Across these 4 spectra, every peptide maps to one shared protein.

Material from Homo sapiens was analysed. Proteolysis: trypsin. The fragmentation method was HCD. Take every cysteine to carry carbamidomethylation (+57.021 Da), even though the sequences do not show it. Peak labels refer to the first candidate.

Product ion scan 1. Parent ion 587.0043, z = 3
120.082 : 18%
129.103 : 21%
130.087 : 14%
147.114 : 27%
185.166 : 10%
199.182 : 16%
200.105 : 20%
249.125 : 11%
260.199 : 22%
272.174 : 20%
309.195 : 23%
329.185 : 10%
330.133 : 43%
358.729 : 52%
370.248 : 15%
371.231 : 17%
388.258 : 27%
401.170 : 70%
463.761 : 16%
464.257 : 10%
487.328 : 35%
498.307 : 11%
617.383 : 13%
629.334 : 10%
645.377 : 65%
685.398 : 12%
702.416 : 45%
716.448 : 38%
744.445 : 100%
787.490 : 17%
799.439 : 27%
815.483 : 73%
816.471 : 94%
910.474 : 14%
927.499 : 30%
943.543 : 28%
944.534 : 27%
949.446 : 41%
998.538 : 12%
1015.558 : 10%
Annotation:
mz,ion
744.445,b6
816.471,y7
815.483,b7
645.377,b5
702.416,y6
716.448,a6
487.328,y4
927.499,y8-17
943.543,b8
799.439,y7-17
147.114,y1
388.258,y3
260.199,y2
129.103,y1-18
200.105,int. AQ
120.082,Imm-F
371.231,y3-17
787.490,a7
463.761,b8-17^2
370.248,y3-18
130.087,y1-17
617.383,a5
685.398,y6-17
998.538,y9-17
498.307,b4
329.185,int. TVQ
464.257,y8-17^2
185.166,a2
1015.558,y9
Call: LVREFVAQNNTVQIK
Conf.: almost certain

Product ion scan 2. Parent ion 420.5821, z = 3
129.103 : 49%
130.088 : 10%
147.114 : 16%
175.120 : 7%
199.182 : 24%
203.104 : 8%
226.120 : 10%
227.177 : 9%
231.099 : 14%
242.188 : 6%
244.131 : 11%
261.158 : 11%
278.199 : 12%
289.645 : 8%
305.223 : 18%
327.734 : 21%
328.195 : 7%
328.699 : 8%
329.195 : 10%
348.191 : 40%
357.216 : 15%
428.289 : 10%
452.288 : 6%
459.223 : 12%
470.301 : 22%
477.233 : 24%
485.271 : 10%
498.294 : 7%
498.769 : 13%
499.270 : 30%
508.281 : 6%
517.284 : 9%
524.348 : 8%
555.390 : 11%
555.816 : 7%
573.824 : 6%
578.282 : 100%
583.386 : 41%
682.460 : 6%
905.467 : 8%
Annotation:
mz,ion
578.282,y5
129.103,y1-18
583.386,b5
348.191,y3
199.182,a2
477.233,y4
470.301,b4
147.114,y1
357.216,int. LKD
231.099,int. TE
459.223,y4-18
261.158,y2
555.390,a5
244.131,y2-17
130.088,y1-17
517.284,y9^2
227.177,b2
203.104,int. TE-28
289.645,y5^2
905.467,y8
242.188,int. LK
682.460,b6
508.281,y9-18^2
573.824,y10^2
452.288,b4-18
Call: LLKDIVTESNK
Conf.: almost certain

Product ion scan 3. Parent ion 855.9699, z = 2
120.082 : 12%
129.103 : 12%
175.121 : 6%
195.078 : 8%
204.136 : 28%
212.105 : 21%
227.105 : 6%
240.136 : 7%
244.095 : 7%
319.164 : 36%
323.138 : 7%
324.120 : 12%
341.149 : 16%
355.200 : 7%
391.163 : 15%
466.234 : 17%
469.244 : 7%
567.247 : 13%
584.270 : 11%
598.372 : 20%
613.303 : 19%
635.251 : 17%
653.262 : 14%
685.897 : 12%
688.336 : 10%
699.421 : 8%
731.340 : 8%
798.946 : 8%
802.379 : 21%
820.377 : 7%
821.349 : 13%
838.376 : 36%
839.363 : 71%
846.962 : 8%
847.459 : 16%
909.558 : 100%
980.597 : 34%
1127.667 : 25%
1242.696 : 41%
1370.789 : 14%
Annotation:
mz,ion
909.558,y8
1242.696,y11
980.597,y9
1127.667,y10
212.105,b2
802.379,b7
598.372,y5
341.149,b3
847.459,parent-17^2
1370.789,y12
567.247,b5-17
685.897,y12^2
120.082,Imm-F
324.120,b3-17
584.270,b5
688.336,int. PEKDFA
195.078,b2-17
731.340,b6
846.962,parent-18^2
699.421,y6
798.946,y14^2
323.138,b3-18
355.200,int. PEK
469.244,b4
175.121,y1
227.105,int. PE
Call: NPEKDFAPLTPNIVR
Conf.: almost certain

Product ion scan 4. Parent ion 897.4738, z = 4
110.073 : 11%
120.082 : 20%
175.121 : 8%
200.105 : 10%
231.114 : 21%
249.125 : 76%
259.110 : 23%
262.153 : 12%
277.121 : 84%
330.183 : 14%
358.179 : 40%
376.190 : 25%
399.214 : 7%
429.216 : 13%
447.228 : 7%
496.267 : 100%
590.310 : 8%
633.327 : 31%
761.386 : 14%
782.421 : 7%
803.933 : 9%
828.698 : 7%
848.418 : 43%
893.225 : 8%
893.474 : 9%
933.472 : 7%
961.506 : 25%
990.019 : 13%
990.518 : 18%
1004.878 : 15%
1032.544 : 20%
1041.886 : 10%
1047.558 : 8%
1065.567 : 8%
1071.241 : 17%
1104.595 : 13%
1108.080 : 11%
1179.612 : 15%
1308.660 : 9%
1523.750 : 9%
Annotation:
mz,ion
496.267,y4
277.121,b2
249.125,a2
848.418,y7
358.179,b3-18
633.327,y5
961.506,y8
376.190,b3
259.110,b2-18
120.082,Imm-F
1032.544,y9
990.518,y17^2 isotope
1071.241,y28^3
1179.612,y10
1004.878,y26^3
761.386,y6
990.019,y17^2
429.216,b4-18
262.153,y2
110.073,Imm-H
1108.080,y19^2
200.105,int. AQ
893.474,parent-17^4 isotope
1523.750,y13
1308.660,y11
1047.558,y27^3
893.225,parent-17^4
175.121,y1
590.310,y10^2
399.214,y3
933.472,y16^2
447.228,b4
Call: EFVAQNNTVQIKHVIQTLSQEFALSQHPHSR
Conf.: almost certain

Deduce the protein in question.
Protein VAC14 homolog (VAC14, Q08AM6).

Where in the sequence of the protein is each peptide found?
NPEKDFAPLTPNIVR (2-16), LVREFVAQNNTVQIK (36-50), EFVAQNNTVQIKHVIQTLSQEFALSQHPHSR (39-69), LLKDIVTESNK (160-170).

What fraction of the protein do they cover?
Coverage = 60/782 residues = 8%.